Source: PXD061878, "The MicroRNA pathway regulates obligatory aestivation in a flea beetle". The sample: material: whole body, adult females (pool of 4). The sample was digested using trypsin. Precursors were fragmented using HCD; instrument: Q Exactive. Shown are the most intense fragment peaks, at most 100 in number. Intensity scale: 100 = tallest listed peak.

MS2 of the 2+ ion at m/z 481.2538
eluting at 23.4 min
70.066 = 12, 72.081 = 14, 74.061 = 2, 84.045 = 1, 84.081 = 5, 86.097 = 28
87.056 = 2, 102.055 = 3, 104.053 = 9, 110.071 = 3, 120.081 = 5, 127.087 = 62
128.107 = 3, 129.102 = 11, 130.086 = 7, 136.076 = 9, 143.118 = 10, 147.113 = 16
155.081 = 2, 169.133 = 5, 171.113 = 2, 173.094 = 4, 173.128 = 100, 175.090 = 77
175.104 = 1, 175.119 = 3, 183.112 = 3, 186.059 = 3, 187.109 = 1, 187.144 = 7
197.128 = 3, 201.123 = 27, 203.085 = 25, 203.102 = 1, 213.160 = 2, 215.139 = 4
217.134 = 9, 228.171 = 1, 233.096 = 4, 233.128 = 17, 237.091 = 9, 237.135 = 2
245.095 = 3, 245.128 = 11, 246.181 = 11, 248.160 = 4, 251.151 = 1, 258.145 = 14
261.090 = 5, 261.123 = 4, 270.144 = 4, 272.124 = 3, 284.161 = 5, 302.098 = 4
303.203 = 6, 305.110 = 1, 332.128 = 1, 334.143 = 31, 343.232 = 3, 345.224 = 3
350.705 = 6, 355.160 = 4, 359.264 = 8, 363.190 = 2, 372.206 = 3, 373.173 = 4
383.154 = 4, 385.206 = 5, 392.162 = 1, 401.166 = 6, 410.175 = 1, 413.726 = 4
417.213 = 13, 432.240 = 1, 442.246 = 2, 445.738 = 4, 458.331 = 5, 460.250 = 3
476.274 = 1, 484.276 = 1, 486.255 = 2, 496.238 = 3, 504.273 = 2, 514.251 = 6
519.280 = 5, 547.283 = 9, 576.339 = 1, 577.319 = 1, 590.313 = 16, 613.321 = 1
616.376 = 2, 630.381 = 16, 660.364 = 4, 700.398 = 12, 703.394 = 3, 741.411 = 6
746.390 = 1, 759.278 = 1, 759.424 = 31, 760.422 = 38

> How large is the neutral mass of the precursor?
The neutral mass is 960.493 Da, from (m/z − 1.00728) × 2.

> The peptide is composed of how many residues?
A total of 9 residues.

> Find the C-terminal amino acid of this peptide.
Lysine (K).

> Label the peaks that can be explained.
147.113,y1 +K
246.181,y2 +V
359.264,y3 +I
458.331,y4 +V
630.381,y6 +GD
759.424,y7 +E
445.738,y8^2 +M
203.085,b2 +AM
332.128,b3 +E
129.102,y1-18
130.086,y1-17
228.171,y2-18
741.411,y7-18
175.090,a2
272.124,int GDV
302.098,int EGD
385.206,int GDVI
401.166,int EGDV
72.081,V immonium
84.045,E-18 immonium
84.081,K-17 immonium
86.097,L/I immonium
102.055,E immonium
104.053,M immonium

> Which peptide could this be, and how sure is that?
- AMEGDVIVK | 0.99
Probably mixed in: SLGIASEGVK (2+), giving b2 201.123, b3 258.145, y3 303.203, y5 519.280, y6 590.313, y7 703.394, y8 760.422